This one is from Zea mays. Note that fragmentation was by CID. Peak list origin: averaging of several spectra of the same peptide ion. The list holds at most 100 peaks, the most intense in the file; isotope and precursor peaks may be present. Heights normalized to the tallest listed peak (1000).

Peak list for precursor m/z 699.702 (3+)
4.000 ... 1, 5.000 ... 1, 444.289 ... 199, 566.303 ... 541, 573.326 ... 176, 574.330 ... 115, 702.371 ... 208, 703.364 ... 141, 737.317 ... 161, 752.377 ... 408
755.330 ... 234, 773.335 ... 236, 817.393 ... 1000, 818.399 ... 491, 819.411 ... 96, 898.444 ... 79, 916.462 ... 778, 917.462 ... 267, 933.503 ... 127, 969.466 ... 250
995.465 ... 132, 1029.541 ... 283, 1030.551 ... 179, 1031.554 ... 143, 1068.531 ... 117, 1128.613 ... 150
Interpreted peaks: 444.289 = y4, 573.326 = y5 +E, 702.371 = y6 +E, 817.393 = y7 +D, 916.462 = y8 +V, 1029.541 = y9 +L, 1128.613 = y10 +V, 773.335 = b6, 969.466 = b8 +PV, 1068.531 = b9 +V, 898.444 = y8-H2O, 755.330 = b6-H2O, 574.330 = y5 iso1, 703.364 = y6 iso1, 818.399 = y7 iso1, 819.411 = y7 iso2, 917.462 = y8 iso1, 1030.551 = y9 iso1, 1031.554 = y9 iso2
Sequence: TFFETFPVVLVDEEGIVR - 90%
Elemental formula: C99H149N21O29; Calculated monoisotopic mass: 2096.0830 Da; Backbone bonds with an ion: 8 of 17; Protein match: Photosystem II CP47 reaction center protein (psbB, P05641); Protein positions: 361-378; Taxon: Zea mays